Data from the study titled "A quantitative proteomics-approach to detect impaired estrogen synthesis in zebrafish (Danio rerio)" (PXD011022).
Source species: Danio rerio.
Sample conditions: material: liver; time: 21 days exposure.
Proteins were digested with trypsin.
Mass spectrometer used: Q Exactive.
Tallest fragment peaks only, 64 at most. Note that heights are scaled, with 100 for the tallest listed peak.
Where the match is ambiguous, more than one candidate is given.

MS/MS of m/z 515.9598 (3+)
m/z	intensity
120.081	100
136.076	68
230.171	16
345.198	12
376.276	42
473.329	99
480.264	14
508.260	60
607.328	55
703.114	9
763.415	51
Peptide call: [TMT6plex]-DYVVGYFPK[TMT6plex]
Chance of being right: 99%
Lower-ranked matches: -
Modified residues: a TMT 6/10/11-plex tag on the N-terminus and a TMT 6/10/11-plex tag on K9
Formula: C70[13C]8H114N12[15N]2O18
Theoretical neutral mass: 1544.8645 Da
Mass error: -4.5 ppm
Intensity explained: 98%
Bond coverage: 6 of 8
Protein: Lysosomal alpha-glucosidase isoform X1 (gaa2, A0A8M3AXU8)
Residues: 793-801
Taxon: Danio rerio
Measured neutral mass: 1544.858 Da
Order taken from the database: V4-G5, Y6-F7
Annotated peaks:
376.276,y1
473.329,y2
345.198,b1
508.260,b2
607.328,b3
763.415,b5
480.264,a2
120.081,immonium F
136.076,immonium Y
230.171,tag ion